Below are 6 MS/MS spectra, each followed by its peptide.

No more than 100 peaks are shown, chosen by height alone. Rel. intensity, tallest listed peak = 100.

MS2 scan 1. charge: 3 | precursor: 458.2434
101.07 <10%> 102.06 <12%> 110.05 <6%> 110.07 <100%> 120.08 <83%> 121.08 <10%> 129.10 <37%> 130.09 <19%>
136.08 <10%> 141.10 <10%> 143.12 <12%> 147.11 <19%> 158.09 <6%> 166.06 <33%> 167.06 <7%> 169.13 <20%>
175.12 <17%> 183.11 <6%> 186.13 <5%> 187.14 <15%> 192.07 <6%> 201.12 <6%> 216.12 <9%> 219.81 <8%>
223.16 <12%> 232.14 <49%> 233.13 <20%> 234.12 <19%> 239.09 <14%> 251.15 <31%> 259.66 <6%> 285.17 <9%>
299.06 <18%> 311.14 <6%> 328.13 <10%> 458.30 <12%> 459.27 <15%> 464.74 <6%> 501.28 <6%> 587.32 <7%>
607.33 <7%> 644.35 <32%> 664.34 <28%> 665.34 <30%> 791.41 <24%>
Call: M(ox)IALHFGAGNIGR
P(correct): 99%
Runners-up: -
Theoretical neutral mass: 1371.7081 Da | Taxon: Bacillus subtilis
Annotation: imm. H 110.07, imm. F 120.08, imm. F iso1 121.08, y1-NH3 158.09, y1 175.12, internal LH-CO 223.16, y2 232.14, a2 233.13, internal LH 251.15, y9++ 464.74, y6 587.32, y7 644.35, y8 791.41

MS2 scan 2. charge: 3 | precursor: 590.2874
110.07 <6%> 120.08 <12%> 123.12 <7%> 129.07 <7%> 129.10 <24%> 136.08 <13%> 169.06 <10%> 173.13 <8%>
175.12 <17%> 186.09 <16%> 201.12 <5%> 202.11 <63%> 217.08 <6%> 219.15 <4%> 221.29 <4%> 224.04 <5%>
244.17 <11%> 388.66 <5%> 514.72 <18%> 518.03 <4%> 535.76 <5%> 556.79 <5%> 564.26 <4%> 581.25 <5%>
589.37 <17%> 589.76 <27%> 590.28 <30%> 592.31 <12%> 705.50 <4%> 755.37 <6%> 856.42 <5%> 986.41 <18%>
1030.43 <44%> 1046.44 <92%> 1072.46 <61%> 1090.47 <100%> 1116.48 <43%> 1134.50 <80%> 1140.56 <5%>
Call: GQISINGNETYFSNPK
P(correct): 90%
Runners-up: -
Theoretical neutral mass: 1767.8428 Da | Taxon: Bacillus subtilis
Annotation: imm. F 120.08, y1-H2O 129.10, imm. Y 136.08, b2-NH3 169.06, b2 186.09, y2 244.17, y5 592.31, y6 755.37, y7 856.42

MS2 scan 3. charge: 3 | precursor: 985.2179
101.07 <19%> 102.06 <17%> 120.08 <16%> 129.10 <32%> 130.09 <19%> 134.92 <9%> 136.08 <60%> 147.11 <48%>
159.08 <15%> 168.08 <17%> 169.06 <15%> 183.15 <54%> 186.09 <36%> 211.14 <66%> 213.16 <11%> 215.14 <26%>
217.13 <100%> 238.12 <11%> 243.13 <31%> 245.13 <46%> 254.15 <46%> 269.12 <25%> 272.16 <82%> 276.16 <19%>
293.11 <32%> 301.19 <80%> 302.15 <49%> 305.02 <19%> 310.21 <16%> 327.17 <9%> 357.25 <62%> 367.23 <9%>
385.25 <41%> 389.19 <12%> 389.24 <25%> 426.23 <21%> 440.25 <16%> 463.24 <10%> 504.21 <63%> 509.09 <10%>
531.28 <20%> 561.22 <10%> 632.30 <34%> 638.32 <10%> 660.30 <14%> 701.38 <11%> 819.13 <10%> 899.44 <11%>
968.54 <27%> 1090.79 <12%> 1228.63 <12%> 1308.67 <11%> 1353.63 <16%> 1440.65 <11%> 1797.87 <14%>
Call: LTGLLPGTAVAVANVDAHVSVPAVGITEPGK
P(correct): 90%
Runners-up: -
Theoretical neutral mass: 2952.6284 Da | Taxon: Bacillus subtilis
Annotation: imm. E 102.06, y1-H2O 129.10, y1-NH3 130.09, y1 147.11, b2 215.14, b3-H2O 254.15, b3 272.16, y3 301.19, a4 357.25, b4-H2O 367.23, b4 385.25, internal PGTAV 426.23, y5 531.28, y7 701.38, y10 968.54

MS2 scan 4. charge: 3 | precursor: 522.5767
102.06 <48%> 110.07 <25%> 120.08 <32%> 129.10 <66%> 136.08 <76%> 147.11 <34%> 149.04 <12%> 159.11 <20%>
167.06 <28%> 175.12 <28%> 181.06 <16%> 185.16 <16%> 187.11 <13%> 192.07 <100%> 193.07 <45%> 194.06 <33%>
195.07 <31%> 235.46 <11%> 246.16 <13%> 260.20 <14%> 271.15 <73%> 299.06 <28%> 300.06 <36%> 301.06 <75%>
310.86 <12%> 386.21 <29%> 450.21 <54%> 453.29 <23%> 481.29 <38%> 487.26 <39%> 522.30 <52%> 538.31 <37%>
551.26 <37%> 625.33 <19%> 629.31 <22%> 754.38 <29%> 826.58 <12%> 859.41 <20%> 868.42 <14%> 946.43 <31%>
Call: RNPIGSENM(ox)TGM(ox)AR
P(correct): 99%
Runners-up: -
Theoretical neutral mass: 1564.7086 Da | Taxon: Bacillus subtilis
Annotation: imm. E 102.06, y1 175.12, y2 246.16, b2 271.15, y4-CH4SO 386.21, y4 450.21, a4 453.29, b4 481.29, y5-CH4SO 487.26, b5 538.31, y5 551.26, b6 625.33, b7 754.38, b8 868.42

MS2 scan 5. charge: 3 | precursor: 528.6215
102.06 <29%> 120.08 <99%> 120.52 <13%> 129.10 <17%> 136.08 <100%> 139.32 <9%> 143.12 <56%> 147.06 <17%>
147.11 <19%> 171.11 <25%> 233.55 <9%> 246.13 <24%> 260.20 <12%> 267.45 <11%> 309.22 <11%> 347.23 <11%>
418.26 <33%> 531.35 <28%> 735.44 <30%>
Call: GLLC[+71.0371]VYEGFLASLK
P(correct): 90%
Runners-up: -
Taxon: Bacillus subtilis
Annotation: imm. E 102.06, imm. F 120.08, y1-H2O 129.10, imm. Y 136.08, a2 143.12, y1 147.11, b2 171.11, y2 260.20, y3 347.23, y4 418.26, y5 531.35, y7 735.44

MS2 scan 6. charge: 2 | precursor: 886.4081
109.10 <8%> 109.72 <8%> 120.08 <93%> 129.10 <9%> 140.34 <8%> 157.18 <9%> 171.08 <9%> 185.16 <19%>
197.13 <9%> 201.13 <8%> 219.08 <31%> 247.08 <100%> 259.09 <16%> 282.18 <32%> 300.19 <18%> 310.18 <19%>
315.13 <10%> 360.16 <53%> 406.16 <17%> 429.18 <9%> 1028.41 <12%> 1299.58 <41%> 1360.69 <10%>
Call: DMLISALDEMDLDYK
P(correct): 90%
Runners-up: -
Theoretical neutral mass: 1770.8056 Da | Taxon: Bacillus subtilis
Annotation: y1-H2O 129.10, a2 219.08, b2 247.08, y2 310.18, b3 360.16, y8 1028.41, y11 1299.58

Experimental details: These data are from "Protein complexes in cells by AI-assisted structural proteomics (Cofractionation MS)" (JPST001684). The sample derives from Bacillus subtilis subsp. subtilis str. 168. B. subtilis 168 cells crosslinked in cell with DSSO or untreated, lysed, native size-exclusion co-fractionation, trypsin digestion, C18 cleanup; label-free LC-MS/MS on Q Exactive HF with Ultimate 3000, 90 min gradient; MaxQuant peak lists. Digestion was done with trypsin.